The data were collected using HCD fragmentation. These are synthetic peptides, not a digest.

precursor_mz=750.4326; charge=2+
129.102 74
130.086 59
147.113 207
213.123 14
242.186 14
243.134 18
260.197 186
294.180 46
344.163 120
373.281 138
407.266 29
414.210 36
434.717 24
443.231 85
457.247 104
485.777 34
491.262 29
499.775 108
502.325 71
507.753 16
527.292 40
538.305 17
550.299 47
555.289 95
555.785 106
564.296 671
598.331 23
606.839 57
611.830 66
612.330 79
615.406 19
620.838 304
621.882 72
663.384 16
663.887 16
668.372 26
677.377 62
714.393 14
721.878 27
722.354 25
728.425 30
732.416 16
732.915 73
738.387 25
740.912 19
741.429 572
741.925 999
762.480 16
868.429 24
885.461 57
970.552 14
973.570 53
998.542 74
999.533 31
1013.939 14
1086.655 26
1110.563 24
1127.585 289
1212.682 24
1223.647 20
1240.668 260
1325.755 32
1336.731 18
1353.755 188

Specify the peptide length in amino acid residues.
12 residues.

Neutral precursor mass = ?
1498.851 Da. Working: subtract the proton mass 1.00728 from the m/z, then multiply by 2.

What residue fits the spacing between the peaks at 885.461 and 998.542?
The residue matching the gap of 113.081 is leucine or isoleucine (L/I), residue mass 113.084.

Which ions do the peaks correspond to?
147.113 is y1; 260.197 is y2; 373.281 is y3; 502.325 is y4; 615.406 is y5; 762.480 is y6; 973.570 is y8; 1086.655 is y9; 621.882 is y10++; 414.210 is b3; 527.292 is b4; 738.387 is b6; 885.461 is b7; 443.231 is b7++; 998.542 is b8; 499.775 is b8++; 1127.585 is b9; 564.296 is b9++; 1240.668 is b10; 620.838 is b10++; 1353.755 is b11; 677.377 is b11++; 129.102 is y1-H2O; 130.086 is y1-NH3; 242.186 is y2-H2O; 868.429 is b7-NH3; 434.717 is b7-NH3++; 491.262 is b8-NH3++; 1110.563 is b9-NH3; 555.289 is b9-H2O++; 555.785 is b9-NH3++; 1223.647 is b10-NH3; 611.830 is b10-H2O++; 612.330 is b10-NH3++; 1336.731 is b11-NH3; 668.372 is b11-H2O++; 970.552 is a8; 1325.755 is a11; 741.429 is precursor-H2O++; 741.925 is precursor-NH3++; 243.134 is int LE

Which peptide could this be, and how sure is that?
QERLPNFLELIK, probability 99%

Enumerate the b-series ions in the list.
b3, b4, b6, b7, b8, b9, b10 and b11.

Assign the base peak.
Ion: precursor-NH3++. m/z: 741.925. Corresponds to the whole peptide after loss of ammonia.

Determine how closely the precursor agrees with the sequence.
Expected m/z 750.4327; deviation -0.1 ppm.